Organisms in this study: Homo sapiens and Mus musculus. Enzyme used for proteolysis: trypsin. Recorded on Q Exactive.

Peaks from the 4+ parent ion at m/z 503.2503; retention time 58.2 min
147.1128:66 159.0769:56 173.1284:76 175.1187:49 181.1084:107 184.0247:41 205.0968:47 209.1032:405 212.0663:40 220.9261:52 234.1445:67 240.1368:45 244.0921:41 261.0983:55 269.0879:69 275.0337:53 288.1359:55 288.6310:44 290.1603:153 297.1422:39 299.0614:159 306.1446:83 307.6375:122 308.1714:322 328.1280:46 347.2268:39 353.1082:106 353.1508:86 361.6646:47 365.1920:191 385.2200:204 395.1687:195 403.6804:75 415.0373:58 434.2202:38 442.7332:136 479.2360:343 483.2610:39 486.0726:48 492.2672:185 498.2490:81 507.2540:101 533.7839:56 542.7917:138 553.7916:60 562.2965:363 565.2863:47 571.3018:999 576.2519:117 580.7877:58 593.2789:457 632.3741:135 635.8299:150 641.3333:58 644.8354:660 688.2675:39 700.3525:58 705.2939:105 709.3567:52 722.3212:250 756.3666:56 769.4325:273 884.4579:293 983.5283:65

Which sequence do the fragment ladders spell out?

With m/z 503.2503 and charge 4+, the precursor has a neutral mass of 2008.972 Da.

y series, C-terminal end first, starting from the mass of water plus a proton (19.018):
y1 147.1128: +128.0950 = K
y2 234.1445: +87.0317 = S
y3 347.2268: +113.0823 = L/I
y5 632.3741: +285.1473 = possibly E + R, or V + W
y6 769.4325: +137.0584 = H
y7 884.4579: +115.0254 = D
y8 983.5283: +99.0704 = V
Interval from the last y ion to the full peptide (MH+): 1026.45 = a gap of unknown composition

Beginning at a proton (1.007), read the b ions from the N-terminus:
b2 209.1032: +208.0959 = possibly A + H
b3 308.1714: +99.0682 = V
b4 365.1920: +57.0206 = G
b5 479.2360: +114.0440 = N
b6 593.2789: +114.0429 = N
b7 722.3212: +129.0423 = E

Joining the ladders at b 722.3212 and y 983.5283: 305.14 = a gap of unknown composition

Sequence with mass gaps: [208.0959 Da]VGNNE[305.14 Da]VDH[285.1473 Da]LSK. L is written for L/I.

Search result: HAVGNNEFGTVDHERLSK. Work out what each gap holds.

Gap 208.0959 -> HA (208.096)
Gap 305.14 -> FGT (305.138)
Gap 285.1473 -> ER (285.144)
Peptide mass: 2008.972 Da (calculated).

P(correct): 99%
Fragment annotation: 571.3018 = y10^2, 644.8354 = y11^2, 593.2789 = b6, 209.1032 = b2, 562.2965 = y10-H2O^2, 479.2360 = b5, 308.1714 = b3, 884.4579 = y7, 769.4325 = y6, 722.3212 = b7, 385.2200 = y6^2, 365.1920 = b4, 492.2672 = y8^2, 290.1603 = b3-H2O, 635.8299 = y11-H2O^2, 542.7917 = y9^2, 442.7332 = y7^2, 632.3741 = y5, 576.2519 = b6-NH3, 181.1084 = a2, 705.2939 = b7-NH3, 353.1508 = b7-NH3^2, 306.1446 = FGT internal, 234.1445 = y2, 147.1128 = y1, 983.5283 = y8, 700.3525 = y12-H2O^2, 533.7839 = y9-H2O^2, 159.0769 = GT internal, 288.1359 = b6-H2O^2, 709.3567 = y12^2, 361.6646 = b7^2, 205.0968 = FG internal, 565.2863 = a6, 288.6310 = b6-NH3^2, 244.0921 = NE internal, 347.2268 = y3, 297.1422 = b6^2, 483.2610 = y8-H2O^2, 434.2202 = y7-NH3^2